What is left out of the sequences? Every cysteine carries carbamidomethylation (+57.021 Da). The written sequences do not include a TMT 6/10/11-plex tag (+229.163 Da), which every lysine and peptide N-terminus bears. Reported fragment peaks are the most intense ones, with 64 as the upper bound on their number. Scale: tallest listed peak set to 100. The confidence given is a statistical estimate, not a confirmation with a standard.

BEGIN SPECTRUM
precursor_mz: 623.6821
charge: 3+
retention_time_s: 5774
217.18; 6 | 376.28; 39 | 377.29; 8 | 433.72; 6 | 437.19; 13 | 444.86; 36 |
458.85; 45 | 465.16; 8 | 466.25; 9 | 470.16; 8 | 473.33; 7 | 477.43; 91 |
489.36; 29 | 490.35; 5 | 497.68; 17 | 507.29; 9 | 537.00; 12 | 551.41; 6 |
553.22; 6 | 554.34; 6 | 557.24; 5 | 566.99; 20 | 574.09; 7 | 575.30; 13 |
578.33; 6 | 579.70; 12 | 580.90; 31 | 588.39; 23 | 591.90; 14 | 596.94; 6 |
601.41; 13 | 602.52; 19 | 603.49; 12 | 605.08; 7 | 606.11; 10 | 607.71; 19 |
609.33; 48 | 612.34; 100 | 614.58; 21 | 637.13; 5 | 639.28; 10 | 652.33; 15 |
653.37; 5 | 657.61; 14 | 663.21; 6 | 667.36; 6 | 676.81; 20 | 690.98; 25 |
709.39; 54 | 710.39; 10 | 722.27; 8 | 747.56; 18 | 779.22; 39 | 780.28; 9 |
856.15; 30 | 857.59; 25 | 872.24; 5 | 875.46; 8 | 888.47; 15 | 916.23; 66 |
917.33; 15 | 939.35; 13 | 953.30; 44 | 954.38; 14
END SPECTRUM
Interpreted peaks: y1 = 376.28; y1 M+1 = 377.29; b6^2 = 458.85; y6^2 = 477.43; y2 = 489.36; y2 M+1 = 490.35; b7^2 = 507.29; b8^2 = 580.90; b9^2 or b3 = 609.33; y3 = 652.33; y3 M+1 = 653.37; b10^2 = 690.98; y4 = 709.39; y4 M+1 = 710.39; b4 = 722.27; b11^2 = 747.56; b5 = 779.22; b5 M+1 = 780.28; y5 = 856.15; b6 = 916.23; b6 M+1 = 917.33; y6 = 953.30; y6 M+1 = 954.38
Shortlist:
  YSELGHPFGYLK: 99%
Mass error: +0.4 ppm | Bonds covered: 8 of 11 | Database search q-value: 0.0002 | Taxon: Homo sapiens | Precursor neutral mass: 1868.024 Da

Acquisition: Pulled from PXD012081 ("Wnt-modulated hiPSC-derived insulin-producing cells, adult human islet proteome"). Origin (species): Homo sapiens. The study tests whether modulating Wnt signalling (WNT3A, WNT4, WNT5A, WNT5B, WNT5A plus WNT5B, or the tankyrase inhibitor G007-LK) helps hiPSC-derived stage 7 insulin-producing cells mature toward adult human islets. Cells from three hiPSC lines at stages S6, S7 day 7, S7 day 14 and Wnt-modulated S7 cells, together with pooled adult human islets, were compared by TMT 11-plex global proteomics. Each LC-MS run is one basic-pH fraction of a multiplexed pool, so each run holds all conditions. Conditions of this sample: run type: fraction series; material: hiPSC-derived pancreatic endocrine cells and adult pancreatic islets (mixed in TMT pool); extract: basic pH reversed-phase peptide fraction. Digestion of the proteins employed trypsin. The instrument was Orbitrap Fusion, and the fragmentation method was CID. Fragment tolerance: 0.5 m/z.